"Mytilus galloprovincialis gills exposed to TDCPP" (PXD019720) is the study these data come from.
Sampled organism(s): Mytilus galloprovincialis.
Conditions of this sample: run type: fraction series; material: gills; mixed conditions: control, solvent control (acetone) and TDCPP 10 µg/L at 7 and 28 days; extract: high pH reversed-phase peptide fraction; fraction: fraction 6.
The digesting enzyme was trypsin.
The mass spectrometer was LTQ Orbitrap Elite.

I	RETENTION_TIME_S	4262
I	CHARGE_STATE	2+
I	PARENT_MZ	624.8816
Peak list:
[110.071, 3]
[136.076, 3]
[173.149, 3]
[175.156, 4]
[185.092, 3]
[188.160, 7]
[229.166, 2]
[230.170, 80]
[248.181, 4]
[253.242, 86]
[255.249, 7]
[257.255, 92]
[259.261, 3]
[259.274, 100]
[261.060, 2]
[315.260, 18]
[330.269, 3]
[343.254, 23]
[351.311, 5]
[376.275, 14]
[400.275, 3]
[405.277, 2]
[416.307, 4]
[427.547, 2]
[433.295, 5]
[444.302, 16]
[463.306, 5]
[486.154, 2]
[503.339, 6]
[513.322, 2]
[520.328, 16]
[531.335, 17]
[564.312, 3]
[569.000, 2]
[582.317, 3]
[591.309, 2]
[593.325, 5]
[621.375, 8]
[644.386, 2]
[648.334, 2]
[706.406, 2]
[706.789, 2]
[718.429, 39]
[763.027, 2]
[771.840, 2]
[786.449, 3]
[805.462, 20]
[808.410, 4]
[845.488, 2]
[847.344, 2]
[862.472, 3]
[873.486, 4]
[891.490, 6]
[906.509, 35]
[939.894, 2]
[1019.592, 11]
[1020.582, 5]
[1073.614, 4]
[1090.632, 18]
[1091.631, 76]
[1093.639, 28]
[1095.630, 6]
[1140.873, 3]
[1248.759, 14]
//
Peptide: (+229.16)-LTSPTGSK(+229.16) - 0.99
Precursor mass error: -0.4 ppm; Backbone bonds with an ion: 7 of 7; From protein: Prohibitin (MGAL_10B003470, A0A8B6BJW5); Order not fixed by the main ion series: none
Interpreted peaks:
y1 +K(+229.16)	376.275
y2 +S	463.306
y3 +G	520.328
y4 +T	621.375
y5 +P	718.429
y6 +S	805.462
y7 +T	906.509
b1 +(+229.16)-L	343.254
b2 +T	444.302
b3 +S	531.335
b6 +PTG	786.449
b7 +S	873.486
b3-H2O	513.322
a1	315.260
a2	416.307
a3	503.339
a7	845.488
p	1248.759
intact tag	230.170